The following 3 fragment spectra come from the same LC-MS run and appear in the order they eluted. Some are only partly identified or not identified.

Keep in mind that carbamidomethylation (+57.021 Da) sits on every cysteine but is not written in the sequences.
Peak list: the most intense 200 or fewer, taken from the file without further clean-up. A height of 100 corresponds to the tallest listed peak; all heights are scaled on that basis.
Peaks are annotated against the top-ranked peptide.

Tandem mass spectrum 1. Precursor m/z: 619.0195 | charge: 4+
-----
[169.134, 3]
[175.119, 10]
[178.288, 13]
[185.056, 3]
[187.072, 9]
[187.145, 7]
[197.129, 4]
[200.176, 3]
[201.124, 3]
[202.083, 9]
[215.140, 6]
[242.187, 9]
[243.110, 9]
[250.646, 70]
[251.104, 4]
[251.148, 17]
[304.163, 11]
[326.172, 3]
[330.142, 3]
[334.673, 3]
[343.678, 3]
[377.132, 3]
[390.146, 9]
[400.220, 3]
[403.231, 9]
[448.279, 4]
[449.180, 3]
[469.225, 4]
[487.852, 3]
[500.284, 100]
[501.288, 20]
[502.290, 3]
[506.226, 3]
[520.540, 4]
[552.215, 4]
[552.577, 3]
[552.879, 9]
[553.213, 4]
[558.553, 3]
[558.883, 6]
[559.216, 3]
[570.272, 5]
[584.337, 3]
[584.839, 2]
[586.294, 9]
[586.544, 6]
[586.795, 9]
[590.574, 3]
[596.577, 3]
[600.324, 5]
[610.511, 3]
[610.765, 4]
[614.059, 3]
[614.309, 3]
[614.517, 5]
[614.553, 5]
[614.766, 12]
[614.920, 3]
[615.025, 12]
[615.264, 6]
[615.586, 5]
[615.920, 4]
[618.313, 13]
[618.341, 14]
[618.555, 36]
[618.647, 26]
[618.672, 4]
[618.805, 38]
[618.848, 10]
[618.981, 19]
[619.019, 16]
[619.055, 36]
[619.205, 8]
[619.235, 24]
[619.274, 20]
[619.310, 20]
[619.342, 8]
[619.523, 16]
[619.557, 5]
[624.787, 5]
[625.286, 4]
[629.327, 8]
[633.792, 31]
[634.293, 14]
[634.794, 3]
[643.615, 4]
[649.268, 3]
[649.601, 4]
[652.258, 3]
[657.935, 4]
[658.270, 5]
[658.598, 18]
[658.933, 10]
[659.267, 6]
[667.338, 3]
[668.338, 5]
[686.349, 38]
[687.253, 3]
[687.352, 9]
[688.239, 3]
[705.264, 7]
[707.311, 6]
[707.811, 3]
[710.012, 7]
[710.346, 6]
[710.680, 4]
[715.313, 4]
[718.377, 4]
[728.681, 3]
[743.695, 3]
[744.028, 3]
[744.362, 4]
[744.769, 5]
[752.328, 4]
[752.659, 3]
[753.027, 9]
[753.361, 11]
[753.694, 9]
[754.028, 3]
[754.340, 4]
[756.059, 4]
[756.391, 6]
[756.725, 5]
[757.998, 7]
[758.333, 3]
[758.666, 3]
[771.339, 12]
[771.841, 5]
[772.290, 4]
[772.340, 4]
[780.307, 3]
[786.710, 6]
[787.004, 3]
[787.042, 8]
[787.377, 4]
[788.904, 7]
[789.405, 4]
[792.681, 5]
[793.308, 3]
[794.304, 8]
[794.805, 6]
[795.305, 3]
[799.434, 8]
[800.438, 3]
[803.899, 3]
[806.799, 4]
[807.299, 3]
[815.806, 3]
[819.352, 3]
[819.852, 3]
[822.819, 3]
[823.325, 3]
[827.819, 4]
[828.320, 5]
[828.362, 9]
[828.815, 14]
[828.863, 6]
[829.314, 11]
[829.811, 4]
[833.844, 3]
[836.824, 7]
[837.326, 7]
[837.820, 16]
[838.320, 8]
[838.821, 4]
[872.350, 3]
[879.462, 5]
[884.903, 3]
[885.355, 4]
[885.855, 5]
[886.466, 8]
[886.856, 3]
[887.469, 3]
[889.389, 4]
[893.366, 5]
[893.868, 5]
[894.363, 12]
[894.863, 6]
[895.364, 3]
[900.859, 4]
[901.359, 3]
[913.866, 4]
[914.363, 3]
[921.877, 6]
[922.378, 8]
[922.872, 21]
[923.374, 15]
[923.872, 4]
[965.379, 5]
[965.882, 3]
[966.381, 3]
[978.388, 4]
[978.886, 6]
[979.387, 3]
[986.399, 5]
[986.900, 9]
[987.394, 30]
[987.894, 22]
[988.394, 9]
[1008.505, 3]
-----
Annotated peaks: none
Likeliest peptide: unidentified

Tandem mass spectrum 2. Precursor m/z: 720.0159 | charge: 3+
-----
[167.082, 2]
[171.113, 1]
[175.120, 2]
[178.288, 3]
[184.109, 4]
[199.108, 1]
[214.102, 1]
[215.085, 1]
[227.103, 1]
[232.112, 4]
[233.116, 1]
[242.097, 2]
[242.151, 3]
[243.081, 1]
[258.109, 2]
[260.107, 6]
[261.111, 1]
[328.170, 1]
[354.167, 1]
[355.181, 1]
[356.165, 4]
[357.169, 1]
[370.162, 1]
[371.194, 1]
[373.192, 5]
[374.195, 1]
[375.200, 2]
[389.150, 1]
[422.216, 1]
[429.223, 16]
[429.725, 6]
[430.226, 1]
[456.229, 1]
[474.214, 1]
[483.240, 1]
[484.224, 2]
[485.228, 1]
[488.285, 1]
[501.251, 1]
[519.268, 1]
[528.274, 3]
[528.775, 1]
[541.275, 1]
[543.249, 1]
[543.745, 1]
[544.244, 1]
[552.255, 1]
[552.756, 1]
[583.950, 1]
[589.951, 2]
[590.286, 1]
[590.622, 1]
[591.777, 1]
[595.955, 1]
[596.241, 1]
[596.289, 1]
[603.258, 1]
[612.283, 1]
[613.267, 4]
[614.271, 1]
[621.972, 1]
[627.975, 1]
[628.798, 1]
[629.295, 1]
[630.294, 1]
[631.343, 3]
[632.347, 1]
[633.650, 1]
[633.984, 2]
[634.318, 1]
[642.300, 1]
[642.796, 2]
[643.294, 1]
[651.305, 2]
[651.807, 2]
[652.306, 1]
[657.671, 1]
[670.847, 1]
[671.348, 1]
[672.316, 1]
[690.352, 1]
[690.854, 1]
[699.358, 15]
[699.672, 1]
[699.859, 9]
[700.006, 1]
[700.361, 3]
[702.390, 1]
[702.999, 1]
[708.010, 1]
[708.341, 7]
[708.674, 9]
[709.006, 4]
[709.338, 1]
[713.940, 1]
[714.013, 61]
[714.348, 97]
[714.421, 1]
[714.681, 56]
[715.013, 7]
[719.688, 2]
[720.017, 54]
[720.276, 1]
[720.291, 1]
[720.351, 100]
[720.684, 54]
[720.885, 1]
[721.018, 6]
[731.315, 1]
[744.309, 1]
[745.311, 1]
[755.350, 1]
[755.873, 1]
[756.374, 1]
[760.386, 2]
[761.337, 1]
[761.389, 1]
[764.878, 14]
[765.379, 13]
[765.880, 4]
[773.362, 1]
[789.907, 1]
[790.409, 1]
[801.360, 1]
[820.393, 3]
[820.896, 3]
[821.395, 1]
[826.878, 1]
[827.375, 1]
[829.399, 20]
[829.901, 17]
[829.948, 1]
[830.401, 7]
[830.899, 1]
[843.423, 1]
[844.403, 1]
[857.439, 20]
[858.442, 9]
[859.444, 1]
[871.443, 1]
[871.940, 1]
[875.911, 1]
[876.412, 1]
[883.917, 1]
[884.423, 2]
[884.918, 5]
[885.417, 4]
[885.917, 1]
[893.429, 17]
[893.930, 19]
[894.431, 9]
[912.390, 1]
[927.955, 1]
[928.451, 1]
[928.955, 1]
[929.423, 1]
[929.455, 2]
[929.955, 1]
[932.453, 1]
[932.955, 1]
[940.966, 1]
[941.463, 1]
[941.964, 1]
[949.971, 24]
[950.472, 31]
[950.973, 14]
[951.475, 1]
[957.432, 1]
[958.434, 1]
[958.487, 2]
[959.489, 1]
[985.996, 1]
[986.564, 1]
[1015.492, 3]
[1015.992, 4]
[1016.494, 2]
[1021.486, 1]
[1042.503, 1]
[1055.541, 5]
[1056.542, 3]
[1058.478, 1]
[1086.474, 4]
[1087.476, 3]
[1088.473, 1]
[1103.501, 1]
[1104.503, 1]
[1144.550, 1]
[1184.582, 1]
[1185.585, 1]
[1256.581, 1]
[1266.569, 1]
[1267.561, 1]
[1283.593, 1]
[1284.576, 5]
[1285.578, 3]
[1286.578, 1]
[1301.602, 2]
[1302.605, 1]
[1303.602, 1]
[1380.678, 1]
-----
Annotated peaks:
  175.120 y1 +R
  375.200 y3 +AE
  488.285 y4 +L
  631.343 y5 +E[Methyl]
  760.386 y6 +E
  857.439 y7 +P
  429.223 y7++
  958.487 y8 +T
  1055.541 y9 +P
  528.274 y9++
  1184.582 y10 +E
  670.847 y11++ +R
  699.358 y12++ +G
  764.878 y13++ +M
  829.399 y14++ +E
  893.429 y15++ +Q
  595.955 y15+++
  949.971 y16++ +L
  633.650 y16+++
  1015.492 y17++ +M
  260.107 b2 +QM
  373.192 b3 +L
  501.251 b4 +Q
  630.294 b5 +E
  761.337 b6 +M
  1103.501 b9 +GRE
  552.255 b9++
  1301.602 b11 +PT
  651.305 b11++
  519.268 y9-H2O++
  1380.678 y12-NH3
  690.352 y12-H2O++
  755.873 y13-H2O++
  820.393 y14-H2O++
  884.423 y15-H2O++
  884.918 y15-NH3++
  940.966 y16-H2O++
  242.097 b2-H2O
  243.081 b2-NH3
  355.181 b3-H2O
  356.165 b3-NH3
  483.240 b4-H2O
  484.224 b4-NH3
  612.283 b5-H2O
  613.267 b5-NH3
  744.309 b6-NH3
  957.432 b8-NH3
  1086.474 b9-NH3
  543.249 b9-H2O++
  591.777 b10-H2O++
  1283.593 b11-H2O
  1284.576 b11-NH3
  642.300 b11-H2O++
  642.796 b11-NH3++
  755.350 b13-H2O++
  826.878 b14-H2O++
  883.917 b15-NH3++
  232.112 a2
  714.013 prec-H2O+++
  714.348 prec-NH3+++
  720.017 prec+++
  171.113 PT-CO internal
  199.108 PT internal
  227.103 EP internal
  242.151 LQ internal
  258.109 QE internal
  370.162 PEE[Methyl] internal
  371.194 LQE internal
  389.150 QEM internal
  474.214 EMGR internal
  233.116 a2 iso1
  261.111 b2 iso1
  357.169 b3-NH3 iso1
  374.195 b3 iso1
  429.725 y7++ iso1
  430.226 y7++ iso2
  485.228 b4-NH3 iso1
  528.775 y9++ iso1
  552.756 b9++ iso1
  596.289 y15+++ iso1
  614.271 b5-NH3 iso1
  632.347 y5 iso1
  633.984 y16+++ iso1
  634.318 y16+++ iso2
  643.294 b11-NH3++ iso1
  651.807 b11++ iso1
  652.306 b11++ iso2
  671.348 y11++ iso1
  690.854 y12-H2O++ iso1
  699.859 y12++ iso1
  700.361 y12++ iso2
  714.681 prec-NH3+++ iso1
  715.013 prec-NH3+++ iso2
  720.351 prec+++ iso1
  720.684 prec+++ iso2
  721.018 prec+++ iso3
  745.311 b6-NH3 iso1
  756.374 y13-H2O++ iso1
  761.389 y6 iso1
  765.379 y13++ iso1
  765.880 y13++ iso2
  820.896 y14-H2O++ iso1
  821.395 y14-H2O++ iso2
  827.375 b14-H2O++ iso1
  829.901 y14++ iso1
  830.401 y14++ iso2
  830.899 y14++ iso3
  858.442 y7 iso1
  859.444 y7 iso2
  885.417 y15-NH3++ iso1
  885.917 y15-NH3++ iso2
  893.930 y15++ iso1
  894.431 y15++ iso2
  941.463 y16-H2O++ iso1
  941.964 y16-H2O++ iso2
  950.472 y16++ iso1
  950.973 y16++ iso2
  951.475 y16++ iso3
  958.434 b8-NH3 iso1
  959.489 y8 iso1
  1015.992 y17++ iso1
  1016.494 y17++ iso2
  1056.542 y9 iso1
  1087.476 b9-NH3 iso1
  1088.473 b9-NH3 iso2
  1104.503 b9 iso1
  1185.585 y10 iso1
  1285.578 b11-NH3 iso1
  1286.578 b11-NH3 iso2
  1302.605 b11 iso1
  1303.602 b11 iso2
Likeliest peptide: QMLQEMGREPTPEE[Methyl]LAER [fairly high, 85%]
Elemental formula: C89H148N26O32S2
Monoisotopic mass: 2157.0194 Da
Protein: RNA polymerase sigma factor RpoD (rpoD, P00579)
Position in protein: 469-486

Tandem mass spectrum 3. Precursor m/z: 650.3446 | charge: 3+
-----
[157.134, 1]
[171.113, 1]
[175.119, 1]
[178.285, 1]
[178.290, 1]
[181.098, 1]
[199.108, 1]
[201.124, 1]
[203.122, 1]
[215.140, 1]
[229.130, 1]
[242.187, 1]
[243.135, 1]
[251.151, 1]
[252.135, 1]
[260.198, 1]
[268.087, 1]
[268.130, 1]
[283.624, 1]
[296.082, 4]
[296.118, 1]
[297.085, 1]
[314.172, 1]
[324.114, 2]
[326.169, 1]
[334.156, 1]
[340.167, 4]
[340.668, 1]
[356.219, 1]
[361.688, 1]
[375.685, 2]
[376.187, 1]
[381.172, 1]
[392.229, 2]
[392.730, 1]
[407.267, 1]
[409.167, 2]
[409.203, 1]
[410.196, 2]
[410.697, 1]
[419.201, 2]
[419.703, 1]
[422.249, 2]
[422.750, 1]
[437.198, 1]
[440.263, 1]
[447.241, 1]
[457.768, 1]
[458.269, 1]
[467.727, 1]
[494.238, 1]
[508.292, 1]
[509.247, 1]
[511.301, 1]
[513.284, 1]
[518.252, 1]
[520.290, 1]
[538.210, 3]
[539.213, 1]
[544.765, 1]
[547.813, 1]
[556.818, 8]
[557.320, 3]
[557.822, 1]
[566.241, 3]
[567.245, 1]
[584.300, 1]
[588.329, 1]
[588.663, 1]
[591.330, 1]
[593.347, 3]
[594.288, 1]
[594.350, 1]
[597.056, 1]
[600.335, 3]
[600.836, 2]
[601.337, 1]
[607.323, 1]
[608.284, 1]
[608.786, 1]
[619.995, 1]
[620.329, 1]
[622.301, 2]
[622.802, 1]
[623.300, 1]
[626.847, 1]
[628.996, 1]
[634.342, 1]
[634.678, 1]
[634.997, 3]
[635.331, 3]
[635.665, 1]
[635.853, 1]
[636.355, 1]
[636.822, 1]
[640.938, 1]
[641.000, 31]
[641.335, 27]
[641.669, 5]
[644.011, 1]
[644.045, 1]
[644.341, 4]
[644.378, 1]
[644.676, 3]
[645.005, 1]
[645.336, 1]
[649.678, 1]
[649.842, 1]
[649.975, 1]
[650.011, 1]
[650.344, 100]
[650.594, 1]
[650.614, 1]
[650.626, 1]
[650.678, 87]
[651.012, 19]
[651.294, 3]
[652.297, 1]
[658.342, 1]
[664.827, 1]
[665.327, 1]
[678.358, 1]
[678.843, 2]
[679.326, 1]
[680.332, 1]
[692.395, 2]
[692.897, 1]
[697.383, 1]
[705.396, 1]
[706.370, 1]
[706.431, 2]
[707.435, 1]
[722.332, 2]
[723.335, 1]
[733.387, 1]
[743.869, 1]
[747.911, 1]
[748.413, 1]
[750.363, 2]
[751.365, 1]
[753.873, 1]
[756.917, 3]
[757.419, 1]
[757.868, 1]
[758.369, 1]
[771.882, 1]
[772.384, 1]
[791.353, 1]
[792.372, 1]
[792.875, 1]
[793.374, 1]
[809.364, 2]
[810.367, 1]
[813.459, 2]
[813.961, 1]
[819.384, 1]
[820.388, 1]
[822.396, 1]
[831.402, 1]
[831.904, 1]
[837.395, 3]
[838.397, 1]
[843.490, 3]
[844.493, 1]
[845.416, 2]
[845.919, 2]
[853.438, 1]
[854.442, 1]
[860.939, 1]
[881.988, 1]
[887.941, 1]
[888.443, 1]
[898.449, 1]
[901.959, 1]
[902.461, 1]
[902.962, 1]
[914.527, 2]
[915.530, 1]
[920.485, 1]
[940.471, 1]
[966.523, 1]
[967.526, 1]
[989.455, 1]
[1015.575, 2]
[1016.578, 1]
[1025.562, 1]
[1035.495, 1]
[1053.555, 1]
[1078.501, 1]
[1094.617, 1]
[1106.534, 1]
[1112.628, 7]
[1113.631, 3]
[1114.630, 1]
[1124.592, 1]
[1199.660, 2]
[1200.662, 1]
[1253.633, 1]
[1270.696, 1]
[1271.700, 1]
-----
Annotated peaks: none
Likeliest peptide: none found

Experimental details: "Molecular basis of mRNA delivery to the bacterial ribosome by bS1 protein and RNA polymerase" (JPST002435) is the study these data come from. The sample was taken from Escherichia coli. Whole-cell cross-linking of E. coli, RpoB pull-down, digestion, peptide size-exclusion chromatography fractionation; LC-MS/MS on Orbitrap Fusion Lumos. Sample conditions: fraction: peptide SEC fraction 9. The protease here was trypsin. Acquired on Orbitrap Fusion Lumos with HCD.